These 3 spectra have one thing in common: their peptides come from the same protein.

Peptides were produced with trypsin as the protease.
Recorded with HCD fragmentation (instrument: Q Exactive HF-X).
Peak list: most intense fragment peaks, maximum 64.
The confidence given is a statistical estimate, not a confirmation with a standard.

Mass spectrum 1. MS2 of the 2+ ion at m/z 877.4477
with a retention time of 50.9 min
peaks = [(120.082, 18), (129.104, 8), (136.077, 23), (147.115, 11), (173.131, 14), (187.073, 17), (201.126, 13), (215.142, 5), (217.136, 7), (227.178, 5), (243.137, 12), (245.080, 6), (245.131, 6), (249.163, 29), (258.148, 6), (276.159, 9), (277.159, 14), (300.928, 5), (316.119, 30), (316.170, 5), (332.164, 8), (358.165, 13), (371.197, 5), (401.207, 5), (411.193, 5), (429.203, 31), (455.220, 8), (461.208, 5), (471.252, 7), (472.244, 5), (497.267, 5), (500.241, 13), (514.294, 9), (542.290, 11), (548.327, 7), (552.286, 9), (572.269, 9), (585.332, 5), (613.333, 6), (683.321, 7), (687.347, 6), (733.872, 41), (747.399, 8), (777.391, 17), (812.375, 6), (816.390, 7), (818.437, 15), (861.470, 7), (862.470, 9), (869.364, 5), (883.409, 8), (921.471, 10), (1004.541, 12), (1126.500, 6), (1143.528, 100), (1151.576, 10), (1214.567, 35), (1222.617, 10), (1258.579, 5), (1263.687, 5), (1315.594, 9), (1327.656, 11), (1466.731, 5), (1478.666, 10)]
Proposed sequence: TVSPFAM[+15.9949]SVATQLEEK [almost certain, 99%]
Fragment ions:
Imm-F: 120.082
y1-H2O: 129.104
y1: 147.115
a2: 173.131
b2: 201.126
y2-H2O: 258.148
y2: 276.159
int PFA: 316.170
int SPF: 332.164
int QLE: 371.197
int TQLE: 472.244
int QLEE: 500.241
y13 2+: 733.872
y6: 747.399
y14 2+: 777.391
y7: 818.437
y9: 1004.541
y10: 1151.576
y11: 1222.617
y13: 1466.731
Probable second peptide in the scan: ADELLAPYAEMNYQK, charge 2, m/z 878.43; its peaks: b2 187.073, b3 316.119, b4 429.203, b5 542.290, y4 552.286, y6 812.375, y7 883.409, y9 1143.528, y10 1214.567, y11 1327.656

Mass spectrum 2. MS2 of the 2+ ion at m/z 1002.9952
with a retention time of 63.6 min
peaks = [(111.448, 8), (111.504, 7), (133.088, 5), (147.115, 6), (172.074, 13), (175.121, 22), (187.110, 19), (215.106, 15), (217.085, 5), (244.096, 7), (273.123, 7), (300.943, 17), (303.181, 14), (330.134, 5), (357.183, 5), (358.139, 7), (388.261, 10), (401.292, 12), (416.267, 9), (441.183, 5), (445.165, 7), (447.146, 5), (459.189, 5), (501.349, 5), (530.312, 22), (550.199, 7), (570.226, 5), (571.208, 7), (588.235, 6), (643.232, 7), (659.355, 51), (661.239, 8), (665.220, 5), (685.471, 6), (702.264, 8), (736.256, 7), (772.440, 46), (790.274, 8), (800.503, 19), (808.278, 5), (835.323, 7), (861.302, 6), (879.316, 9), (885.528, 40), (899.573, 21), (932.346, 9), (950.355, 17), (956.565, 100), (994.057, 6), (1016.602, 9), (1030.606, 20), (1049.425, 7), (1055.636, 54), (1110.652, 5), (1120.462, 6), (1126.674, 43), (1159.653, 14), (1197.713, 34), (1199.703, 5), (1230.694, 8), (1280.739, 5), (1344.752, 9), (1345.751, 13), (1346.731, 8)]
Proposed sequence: DVDDDTM[+15.9949]AAVALIENLQR [almost certain, 99%]
Fragment ions:
y1: 175.121
a2: 187.110
b2: 215.106
int DT: 217.085
int EN: 244.096
y2: 303.181
b3: 330.134
int IEN: 357.183
y3: 416.267
b4: 445.165
int DDDT: 447.146
y4: 530.312
b6-H2O: 643.232
y5: 659.355
b6: 661.239
y6: 772.440
b7-H2O: 790.274
b7: 808.278
b8-H2O: 861.302
b8: 879.316
y7: 885.528
b9-H2O: 932.346
b9: 950.355
y8: 956.565
b10: 1049.425
y9: 1055.636
b11: 1120.462
y10: 1126.674
y11: 1197.713
y12: 1344.752
y12 13C: 1345.751

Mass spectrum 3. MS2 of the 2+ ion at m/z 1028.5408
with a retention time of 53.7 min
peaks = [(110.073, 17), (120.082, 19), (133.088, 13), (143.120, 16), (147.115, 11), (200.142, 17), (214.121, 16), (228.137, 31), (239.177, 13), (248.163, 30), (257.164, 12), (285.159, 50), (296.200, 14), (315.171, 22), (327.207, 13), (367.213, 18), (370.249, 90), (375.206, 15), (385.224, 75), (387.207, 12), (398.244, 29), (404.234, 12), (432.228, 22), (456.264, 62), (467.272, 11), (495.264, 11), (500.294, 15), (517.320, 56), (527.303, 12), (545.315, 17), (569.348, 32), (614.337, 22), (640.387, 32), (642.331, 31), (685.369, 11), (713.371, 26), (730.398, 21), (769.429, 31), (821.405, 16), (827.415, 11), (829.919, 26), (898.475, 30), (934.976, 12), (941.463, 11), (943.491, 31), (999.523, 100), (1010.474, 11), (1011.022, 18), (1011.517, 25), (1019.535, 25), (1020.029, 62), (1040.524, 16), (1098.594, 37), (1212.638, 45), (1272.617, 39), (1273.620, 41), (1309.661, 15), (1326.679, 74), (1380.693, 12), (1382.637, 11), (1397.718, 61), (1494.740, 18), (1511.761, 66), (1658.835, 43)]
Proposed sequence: GLGGLFNANNVTEEALAHTK [almost certain, 99%]
Fragment ions:
Imm-H: 110.073
Imm-F: 120.082
a2: 143.120
y1: 147.115
a3: 200.142
int NV: 214.121
b3: 228.137
y2: 248.163
a4: 257.164
b4: 285.159
int NVT: 315.171
y3-H2O: 367.213
a5: 370.249
int LFN: 375.206
y3: 385.224
b5: 398.244
int GLFN: 432.228
y4: 456.264
a6: 517.320
b6-H2O: 527.303
b6: 545.315
y5: 569.348
y6: 640.387
b7-NH3: 642.331
b8-NH3: 713.371
b8: 730.398
y7: 769.429
y15-NH3 2+: 821.405
b9-NH3: 827.415
y15 2+: 829.919
y8: 898.475
y18-NH3 2+: 934.976
b10-NH3: 941.463
y18 2+: 943.491
y9: 999.523
parent-H2O 2+: 1019.535
parent-NH3 2+: 1020.029
b11-NH3: 1040.524
y10: 1098.594
y11: 1212.638
y12-NH3: 1309.661
y12: 1326.679
y13-NH3: 1380.693
y13: 1397.718
y14-NH3: 1494.740
y14: 1511.761
y15: 1658.835

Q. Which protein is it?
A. Chromosome (Plasmid) partitioning protein ParB / Stage 0 sporulation protein J (C122C_0775, A0A9Q3SXN3, Leuconostoc gasicomitatum).

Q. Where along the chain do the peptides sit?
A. GLGGLFNANNVTEEALAHTK (11-30), DVDDDTMAAVALIENLQR (117-134), TVSPFAMSVATQLEEK (245-260).

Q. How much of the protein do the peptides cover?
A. Out of 299 residues, 54; that is 18%.